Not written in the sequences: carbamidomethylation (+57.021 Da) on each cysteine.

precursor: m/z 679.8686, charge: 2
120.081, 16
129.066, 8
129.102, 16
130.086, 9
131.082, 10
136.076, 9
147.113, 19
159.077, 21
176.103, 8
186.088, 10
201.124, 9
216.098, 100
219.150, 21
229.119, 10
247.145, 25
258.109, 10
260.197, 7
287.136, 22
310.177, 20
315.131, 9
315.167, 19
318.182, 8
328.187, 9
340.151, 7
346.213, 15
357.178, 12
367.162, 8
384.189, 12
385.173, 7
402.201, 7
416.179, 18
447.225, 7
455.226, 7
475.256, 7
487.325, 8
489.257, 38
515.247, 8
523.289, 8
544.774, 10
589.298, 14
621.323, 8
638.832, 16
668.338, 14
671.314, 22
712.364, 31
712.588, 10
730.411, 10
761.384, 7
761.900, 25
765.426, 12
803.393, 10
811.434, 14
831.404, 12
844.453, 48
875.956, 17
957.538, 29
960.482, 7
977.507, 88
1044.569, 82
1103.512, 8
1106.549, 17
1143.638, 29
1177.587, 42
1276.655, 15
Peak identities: 147.113 (y1), 260.197 (y2), 487.325 (y4), 730.411 (y6), 844.453 (y7), 957.538 (y8), 1044.569 (y9), 1143.638 (y10), 216.098 (b2), 315.167 (b3), 402.201 (b4), 129.102 (y1-H2O), 130.086 (y1-NH3), 384.189 (b4-H2O), 385.173 (b4-NH3), 357.178 (int ENL)
Assignment: TNVSINNENLLK
Assignment confidence: 0.99
PTMs: none
Monoisotopic mass: 1357.7201 Da
Precursor error: +1.8 ppm
Backbone bonds with an ion: 8 of 11
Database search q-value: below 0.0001
Measured neutral mass: 1357.723 Da
Order taken from the database: T1-N2, N7-E8, N9-L10

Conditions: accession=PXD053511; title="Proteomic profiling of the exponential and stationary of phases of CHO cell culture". The sample material stems from Cricetulus griseus. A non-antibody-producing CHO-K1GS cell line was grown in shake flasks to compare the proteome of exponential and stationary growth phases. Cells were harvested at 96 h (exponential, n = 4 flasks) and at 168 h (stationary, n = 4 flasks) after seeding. Sample conditions: strain: CHO-K1GS (non-antibody producing); material: cell pellet; medium: CD FortiCHO with 4 mM L-glutamine; treatment: cycloheximide before harvest; dose: 100 µg/ml for 5 min; time: 96 h (exponential phase). Enzyme used for proteolysis: trypsin. Peptides were fragmented with HCD and the spectra were recorded on Orbitrap Eclipse.